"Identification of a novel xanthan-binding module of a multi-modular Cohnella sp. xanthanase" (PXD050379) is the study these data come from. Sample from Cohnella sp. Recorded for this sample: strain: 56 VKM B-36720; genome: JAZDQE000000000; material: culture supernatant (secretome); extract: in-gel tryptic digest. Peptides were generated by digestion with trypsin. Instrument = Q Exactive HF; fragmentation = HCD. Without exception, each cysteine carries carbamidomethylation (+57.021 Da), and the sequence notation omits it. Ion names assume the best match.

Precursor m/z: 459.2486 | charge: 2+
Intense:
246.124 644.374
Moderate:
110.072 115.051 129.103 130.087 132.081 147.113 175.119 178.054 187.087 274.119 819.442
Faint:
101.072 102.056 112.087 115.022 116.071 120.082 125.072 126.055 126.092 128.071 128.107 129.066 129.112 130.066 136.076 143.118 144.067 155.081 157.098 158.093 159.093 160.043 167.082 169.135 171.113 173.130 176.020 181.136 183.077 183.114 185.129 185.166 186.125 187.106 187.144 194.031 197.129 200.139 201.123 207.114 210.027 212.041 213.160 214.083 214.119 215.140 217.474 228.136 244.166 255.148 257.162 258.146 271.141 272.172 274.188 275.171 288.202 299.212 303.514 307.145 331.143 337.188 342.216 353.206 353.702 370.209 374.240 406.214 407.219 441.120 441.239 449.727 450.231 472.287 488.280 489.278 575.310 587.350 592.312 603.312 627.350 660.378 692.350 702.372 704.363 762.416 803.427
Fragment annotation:
- y1, 147.113
- y2, 275.171
- y3, 374.240
- y4, 488.280
- y5, 587.350
- y6, 644.374
- b2, 274.119
- b3, 331.143
- y1-H2O, 129.103
- y1-NH3, 130.087
- y2-H2O, 257.162
- y2-NH3, 258.146
- y6-NH3, 627.350
- y7-NH3(2+), 407.219
- a2, 246.124
- GVN internal, 271.141
- GVNV internal, 370.209
- imm. Q, 101.072
- imm. W, 159.093
Assignment: SWGVNVQK 0.99
PTMs: none
Mass error: +6.5 ppm
Matched intensity: 43%
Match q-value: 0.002
Protein match: Large ribosomal subunit protein bL28 (rpmB, A0ABT6THX8)
Protein positions: 28-35
Precursor neutral mass: 916.483 Da
Residues whose order the peaks leave open: S1-W2